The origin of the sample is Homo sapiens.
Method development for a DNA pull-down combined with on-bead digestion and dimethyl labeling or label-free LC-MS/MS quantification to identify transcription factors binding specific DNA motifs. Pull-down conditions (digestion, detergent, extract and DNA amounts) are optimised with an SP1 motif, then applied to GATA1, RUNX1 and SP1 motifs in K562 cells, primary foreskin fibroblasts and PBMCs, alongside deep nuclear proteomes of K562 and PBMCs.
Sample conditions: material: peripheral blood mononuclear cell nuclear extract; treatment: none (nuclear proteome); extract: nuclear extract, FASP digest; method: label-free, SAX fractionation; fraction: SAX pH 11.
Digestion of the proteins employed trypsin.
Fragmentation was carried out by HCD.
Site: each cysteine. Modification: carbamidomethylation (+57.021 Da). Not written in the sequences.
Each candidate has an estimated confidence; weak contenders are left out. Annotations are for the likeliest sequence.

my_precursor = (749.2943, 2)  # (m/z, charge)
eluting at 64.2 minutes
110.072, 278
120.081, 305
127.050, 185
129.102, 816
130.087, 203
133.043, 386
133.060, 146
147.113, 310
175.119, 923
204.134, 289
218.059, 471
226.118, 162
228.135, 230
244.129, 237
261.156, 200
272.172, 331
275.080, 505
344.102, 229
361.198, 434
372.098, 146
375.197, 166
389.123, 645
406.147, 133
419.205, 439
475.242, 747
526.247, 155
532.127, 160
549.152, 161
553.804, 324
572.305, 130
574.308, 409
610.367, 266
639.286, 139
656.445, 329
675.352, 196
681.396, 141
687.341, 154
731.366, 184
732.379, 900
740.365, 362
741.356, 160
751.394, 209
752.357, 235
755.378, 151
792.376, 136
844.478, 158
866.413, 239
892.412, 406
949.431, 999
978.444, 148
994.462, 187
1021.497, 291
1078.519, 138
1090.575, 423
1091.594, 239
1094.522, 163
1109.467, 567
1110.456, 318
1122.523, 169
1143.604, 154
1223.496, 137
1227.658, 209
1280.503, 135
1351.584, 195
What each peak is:
| m/z | ion |
|---|---|
| 175.119 | y1 +R |
| 361.198 | y2 +W |
| 475.242 | y3 +N |
| 574.308 | y4 +V |
| 675.352 | y5 +T |
| 732.379 | y6 +G |
| 892.412 | y7 +C |
| 949.431 | y8 +G |
| 1109.467 | y9 +C |
| 1223.496 | y10 +N |
| 218.059 | b2 +CG |
| 275.080 | b3 +G |
| 389.123 | b4 +N |
| 549.152 | b5 +C |
| 372.098 | b4-17 |
| 532.127 | b5-17 |
| 133.043 | a1 |
Plausible peptides:
1) CGGNCGCGTVNWR (confidence 99%)
Modifications: only the fixed ones
Calculated monoisotopic mass: 1496.5707 Da
Error: +2.2 ppm
Bonds covered: 11 of 12
Protein: Platelet-derived growth factor D (PDGFD, Q9GZP0)
Position in protein: 302-314
Observed mass: 1496.574 Da
Stretches of unproven order: C1-G2